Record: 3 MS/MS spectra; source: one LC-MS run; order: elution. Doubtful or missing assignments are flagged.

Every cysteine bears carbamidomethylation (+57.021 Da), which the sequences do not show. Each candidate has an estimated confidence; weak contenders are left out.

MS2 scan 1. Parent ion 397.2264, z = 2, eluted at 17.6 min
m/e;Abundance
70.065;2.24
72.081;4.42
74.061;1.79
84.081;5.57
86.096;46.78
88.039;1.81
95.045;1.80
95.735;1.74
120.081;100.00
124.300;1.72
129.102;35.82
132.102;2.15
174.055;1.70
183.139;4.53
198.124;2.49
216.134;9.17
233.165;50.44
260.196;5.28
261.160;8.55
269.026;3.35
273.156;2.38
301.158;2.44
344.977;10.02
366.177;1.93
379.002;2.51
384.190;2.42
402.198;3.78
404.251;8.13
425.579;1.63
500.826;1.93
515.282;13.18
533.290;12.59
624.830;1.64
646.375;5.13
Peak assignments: imm(F) 120.081, a2 233.165, imm(L/I) 86.096, y5-H2O 515.282, y5 533.290, SK internal 216.134, b2 261.160, y4 404.251, imm(K-NH3) 84.081, y2 260.196, y6 646.375, EGSK internal 402.198, SK-H2O internal 198.124, GSK internal 273.156, y1 132.102
Shortlist:
  FLEGSKI, probability 80%

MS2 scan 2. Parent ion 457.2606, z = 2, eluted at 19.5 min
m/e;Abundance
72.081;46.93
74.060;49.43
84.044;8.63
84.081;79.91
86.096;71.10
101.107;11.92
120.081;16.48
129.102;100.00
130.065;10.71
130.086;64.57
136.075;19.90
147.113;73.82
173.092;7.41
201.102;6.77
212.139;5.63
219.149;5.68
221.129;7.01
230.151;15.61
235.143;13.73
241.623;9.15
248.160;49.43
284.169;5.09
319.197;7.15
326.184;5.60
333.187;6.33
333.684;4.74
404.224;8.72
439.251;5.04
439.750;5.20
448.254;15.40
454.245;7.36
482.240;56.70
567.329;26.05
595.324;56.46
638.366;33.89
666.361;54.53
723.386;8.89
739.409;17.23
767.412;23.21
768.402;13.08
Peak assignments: nothing assigned
Shortlist: no confident match

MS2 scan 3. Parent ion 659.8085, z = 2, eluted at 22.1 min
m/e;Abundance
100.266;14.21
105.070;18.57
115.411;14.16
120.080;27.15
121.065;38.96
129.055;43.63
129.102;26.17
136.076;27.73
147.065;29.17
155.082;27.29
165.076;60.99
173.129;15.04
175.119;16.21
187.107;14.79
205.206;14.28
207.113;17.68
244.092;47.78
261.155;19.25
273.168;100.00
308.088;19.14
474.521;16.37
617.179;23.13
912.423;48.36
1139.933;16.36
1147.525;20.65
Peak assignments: nothing assigned
Shortlist: no peptide assigned

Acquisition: The study sought Arabidopsis apoplastic proteases that cleave bacterial flagellin at the C-terminus of the flg22 epitope. Proteins secreted into submerged culture medium were separated by native two-dimensional electrophoresis, active gel pieces were found with a fluorescence-quenching substrate and identified by in-gel digestion proteomics. Flagellin digests made with medium from wild-type and subtilase mutant plants were compared, and the leaf apoplast proteome was compared with the submerged culture medium proteome. Apoplastic fluid or o-chlorophenol-extracted culture medium proteins (or gel pieces) reduced with TCEP, alkylated, Lys-C/trypsin digested, C18 desalted; flagellin digests extracted without trypsin. Nano-LC C18, Q Exactive DDA, HCD top10. Recorded for this sample: organism: Arabidopsis thaliana; strain: Columbia; material: native 2D gel piece of submerged culture medium; genotype: wild type; medium: B5 liquid medium with 1% sucrose; extract: in-gel Lys-C/trypsin digest. Enzymatic digestion was performed using trypsin. How were the spectra acquired? On Q Exactive, using HCD.